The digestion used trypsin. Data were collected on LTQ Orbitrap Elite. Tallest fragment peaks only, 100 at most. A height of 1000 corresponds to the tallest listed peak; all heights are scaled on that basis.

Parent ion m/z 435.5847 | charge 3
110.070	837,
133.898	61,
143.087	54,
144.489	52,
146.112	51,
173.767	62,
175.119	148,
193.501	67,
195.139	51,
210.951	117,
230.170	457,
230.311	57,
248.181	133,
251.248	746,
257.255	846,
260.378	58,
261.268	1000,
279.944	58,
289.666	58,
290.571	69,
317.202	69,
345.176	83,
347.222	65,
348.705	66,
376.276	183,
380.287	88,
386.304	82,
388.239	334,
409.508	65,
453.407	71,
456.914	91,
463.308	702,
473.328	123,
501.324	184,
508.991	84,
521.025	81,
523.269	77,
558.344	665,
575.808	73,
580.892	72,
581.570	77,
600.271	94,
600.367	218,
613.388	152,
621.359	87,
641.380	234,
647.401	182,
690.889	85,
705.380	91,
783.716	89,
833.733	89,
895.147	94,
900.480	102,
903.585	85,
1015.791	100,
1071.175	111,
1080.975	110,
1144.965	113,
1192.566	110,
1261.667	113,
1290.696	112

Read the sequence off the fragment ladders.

Precursor m/z 435.5847, charge 3+, neutral mass 1303.732 Da.

Reading from the C-terminal end, the y series starts at water plus a proton (19.018):
y1 376.276: +357.258 = K(+229.16)
y2 463.308: +87.032 = S
y3 600.367: +137.059 = H
Remainder from the last y ion to MH+: 704.37 = a stretch that the mass alone does not identify

b series, N-terminal residue first, counted from a proton (1.007):
b1 317.202: +316.195 = S with the terminal +229.16
b2 388.239: +71.037 = A
b3 501.324: +113.085 = L/I
b4 558.344: +57.020 = G
b5 705.380: +147.036 = M(+15.99)
Spacing between the final b ion and MH+ minus water: 581.35 = a stretch that the mass alone does not identify

Result: [TMT6plex]-SAIGM[Oxidation]HSK[TMT6plex], 1303.732 Da (calculated). The mass differences alone cannot distinguish L from I.

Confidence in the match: near certain, 99%
What each peak is:
110.070,immonium H
230.170,intact tag
317.202,b1
376.276,y1
388.239,b2
463.308,y2
473.328,a3
501.324,b3
558.344,b4
600.367,y3
641.380,b5-CH4SO
705.380,b5
900.480,y6-NH3